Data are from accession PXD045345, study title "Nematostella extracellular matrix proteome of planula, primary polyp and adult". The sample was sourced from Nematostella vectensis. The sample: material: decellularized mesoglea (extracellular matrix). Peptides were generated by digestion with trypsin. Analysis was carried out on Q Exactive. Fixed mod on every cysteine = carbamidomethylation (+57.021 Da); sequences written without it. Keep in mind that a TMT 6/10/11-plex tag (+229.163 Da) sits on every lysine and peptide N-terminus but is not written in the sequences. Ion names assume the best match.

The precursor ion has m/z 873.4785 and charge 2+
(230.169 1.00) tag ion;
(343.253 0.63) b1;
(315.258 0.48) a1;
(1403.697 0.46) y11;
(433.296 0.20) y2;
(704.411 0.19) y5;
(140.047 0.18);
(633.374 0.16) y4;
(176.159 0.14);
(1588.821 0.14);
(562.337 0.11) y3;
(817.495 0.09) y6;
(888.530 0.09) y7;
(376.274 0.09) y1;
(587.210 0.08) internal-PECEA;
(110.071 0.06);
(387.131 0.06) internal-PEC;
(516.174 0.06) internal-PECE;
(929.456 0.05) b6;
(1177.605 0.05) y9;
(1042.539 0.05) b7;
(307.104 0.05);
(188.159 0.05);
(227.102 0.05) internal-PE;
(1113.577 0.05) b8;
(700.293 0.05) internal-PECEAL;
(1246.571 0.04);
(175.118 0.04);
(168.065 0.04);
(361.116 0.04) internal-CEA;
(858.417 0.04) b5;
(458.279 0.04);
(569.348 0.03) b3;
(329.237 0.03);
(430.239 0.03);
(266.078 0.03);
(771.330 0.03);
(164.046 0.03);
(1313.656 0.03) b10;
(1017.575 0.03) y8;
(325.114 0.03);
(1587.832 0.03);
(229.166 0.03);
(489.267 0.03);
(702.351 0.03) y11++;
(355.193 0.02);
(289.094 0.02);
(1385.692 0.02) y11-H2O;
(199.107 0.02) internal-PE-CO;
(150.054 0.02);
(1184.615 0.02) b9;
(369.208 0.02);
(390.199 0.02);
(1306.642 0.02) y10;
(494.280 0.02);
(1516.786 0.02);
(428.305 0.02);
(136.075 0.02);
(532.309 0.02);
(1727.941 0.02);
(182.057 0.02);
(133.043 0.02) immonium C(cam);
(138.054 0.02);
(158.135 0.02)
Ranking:
- IPECEALAAEGK (99%)
Modified residues: only the fixed ones
Elemental formula: C70[13C]8H130N16[15N]2O24S
Monoisotopic mass: 1744.9435 Da
Matched intensity: 76%
Cleavages seen: 11 of 11
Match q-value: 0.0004
Order taken from the database: none